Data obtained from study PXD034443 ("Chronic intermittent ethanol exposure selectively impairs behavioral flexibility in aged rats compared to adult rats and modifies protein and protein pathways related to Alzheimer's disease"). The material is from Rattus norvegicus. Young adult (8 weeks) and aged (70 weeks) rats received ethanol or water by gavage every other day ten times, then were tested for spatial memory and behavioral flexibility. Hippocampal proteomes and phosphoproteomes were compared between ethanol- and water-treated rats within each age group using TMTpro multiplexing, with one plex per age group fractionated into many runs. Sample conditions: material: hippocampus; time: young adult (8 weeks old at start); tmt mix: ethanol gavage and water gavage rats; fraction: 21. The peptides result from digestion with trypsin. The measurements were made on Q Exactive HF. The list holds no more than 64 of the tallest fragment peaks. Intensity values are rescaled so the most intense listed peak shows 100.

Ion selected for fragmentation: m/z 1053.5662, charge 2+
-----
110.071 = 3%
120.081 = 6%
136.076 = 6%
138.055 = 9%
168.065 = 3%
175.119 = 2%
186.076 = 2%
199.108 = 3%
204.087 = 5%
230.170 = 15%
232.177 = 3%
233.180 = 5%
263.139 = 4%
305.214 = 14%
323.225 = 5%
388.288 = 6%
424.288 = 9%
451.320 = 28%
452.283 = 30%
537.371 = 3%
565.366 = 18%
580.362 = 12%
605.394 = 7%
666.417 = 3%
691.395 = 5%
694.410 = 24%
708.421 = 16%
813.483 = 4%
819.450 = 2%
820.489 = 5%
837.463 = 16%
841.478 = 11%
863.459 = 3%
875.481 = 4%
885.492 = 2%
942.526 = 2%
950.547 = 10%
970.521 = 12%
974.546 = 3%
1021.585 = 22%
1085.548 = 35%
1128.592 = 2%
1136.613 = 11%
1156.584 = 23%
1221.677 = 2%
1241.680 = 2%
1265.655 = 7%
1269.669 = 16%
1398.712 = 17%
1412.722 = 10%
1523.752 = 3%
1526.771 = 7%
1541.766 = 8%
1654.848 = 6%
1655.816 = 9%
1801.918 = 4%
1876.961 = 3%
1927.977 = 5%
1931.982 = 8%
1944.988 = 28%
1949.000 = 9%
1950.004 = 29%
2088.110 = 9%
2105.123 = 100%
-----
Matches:
1. [TMTpro]-FIEFEDALEQEK[TMTpro] 0.99
PTMs: a TMTpro tag on the N-terminus and a TMTpro tag on K12
Molecular formula: C84[13C]14H150N16[15N]4O30
Theoretical neutral mass: 2105.1178 Da
Precursor mass error: +0.0 ppm
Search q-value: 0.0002
Observed mass: 2105.118 Da
Stretches of unproven order: none
Fragment annotation:
-----
110.071 = 3% unassigned
120.081 = 6% imm. F
136.076 = 6% unassigned
138.055 = 9% unassigned
168.065 = 3% unassigned
175.119 = 2% unassigned
186.076 = 2% unassigned
199.108 = 3% unassigned
204.087 = 5% unassigned
230.170 = 15% unassigned
232.177 = 3% unassigned
233.180 = 5% unassigned
263.139 = 4% unassigned
305.214 = 14% whole tag
323.225 = 5% unassigned
388.288 = 6% unassigned
424.288 = 9% a1+
451.320 = 28% y1+
452.283 = 30% b1+
537.371 = 3% a2+
565.366 = 18% b2+
580.362 = 12% y2+
605.394 = 7% unassigned
666.417 = 3% a3+
691.395 = 5% y3-NH3+
694.410 = 24% b3+
708.421 = 16% y3+
813.483 = 4% a4+
819.450 = 2% y4-H2O+
820.489 = 5% unassigned
837.463 = 16% y4+
841.478 = 11% b4+
863.459 = 3% unassigned
875.481 = 4% unassigned
885.492 = 2% unassigned
942.526 = 2% a5+
950.547 = 10% y5+
970.521 = 12% b5+
974.546 = 3% unassigned
1021.585 = 22% y6+
1085.548 = 35% b6+
1128.592 = 2% a7+
1136.613 = 11% y7+
1156.584 = 23% b7+
1221.677 = 2% unassigned
1241.680 = 2% a8+
1265.655 = 7% y8+
1269.669 = 16% b8+
1398.712 = 17% b9+
1412.722 = 10% y9+
1523.752 = 3% y10-H2O+
1526.771 = 7% b10+
1541.766 = 8% y10+
1654.848 = 6% y11+
1655.816 = 9% b11+
1801.918 = 4% unassigned
1876.961 = 3% unassigned
1927.977 = 5% unassigned
1931.982 = 8% unassigned
1944.988 = 28% unassigned
1949.000 = 9% unassigned
1950.004 = 29% unassigned
2088.110 = 9% unassigned
2105.123 = 100% unassigned
-----